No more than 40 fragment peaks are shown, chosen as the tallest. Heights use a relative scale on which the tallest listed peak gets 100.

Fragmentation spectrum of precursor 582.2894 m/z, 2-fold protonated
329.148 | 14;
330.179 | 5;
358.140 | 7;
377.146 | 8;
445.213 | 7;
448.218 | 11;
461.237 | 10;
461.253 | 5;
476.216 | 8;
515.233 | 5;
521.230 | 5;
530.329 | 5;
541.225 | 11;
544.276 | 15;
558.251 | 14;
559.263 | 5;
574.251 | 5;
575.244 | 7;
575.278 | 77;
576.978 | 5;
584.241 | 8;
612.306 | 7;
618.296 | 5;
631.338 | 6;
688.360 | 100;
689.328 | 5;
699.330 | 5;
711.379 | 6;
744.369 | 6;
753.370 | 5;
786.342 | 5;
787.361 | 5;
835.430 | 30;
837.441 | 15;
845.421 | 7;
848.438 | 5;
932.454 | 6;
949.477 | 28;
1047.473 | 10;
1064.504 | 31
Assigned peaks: 461.237 -> y4 | 575.278 -> y5 +N | 688.360 -> y6 +L | 835.430 -> y7 +F | 949.477 -> y8 +N | 1064.504 -> y9 +D | 329.148 -> b3 +VDN | 476.216 -> b4 +F | 558.251 -> y5-NH3 | 932.454 -> y8-NH3 | 1047.473 -> y9-NH3 | 448.218 -> a4 | 377.146 -> internal DNF
First choice: VDNFLNNEAK, probability 0.99
Molecular formula: C50H78N14O18
Calculated monoisotopic mass: 1162.5619 Da
Precursor error: +2.1 ppm
Precursor neutral mass: 1162.564 Da
Order not shown by the fragments: N7-K10

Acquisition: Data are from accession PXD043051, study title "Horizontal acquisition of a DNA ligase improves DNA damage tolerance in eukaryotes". In terms of species, the sample is from Adineta vaga. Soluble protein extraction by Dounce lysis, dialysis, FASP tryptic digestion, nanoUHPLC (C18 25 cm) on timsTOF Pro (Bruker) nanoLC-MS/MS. Conditions of this sample: material: whole animal soluble protein extract. Enzyme: trypsin. Note that the instrument was timsTOF Pro.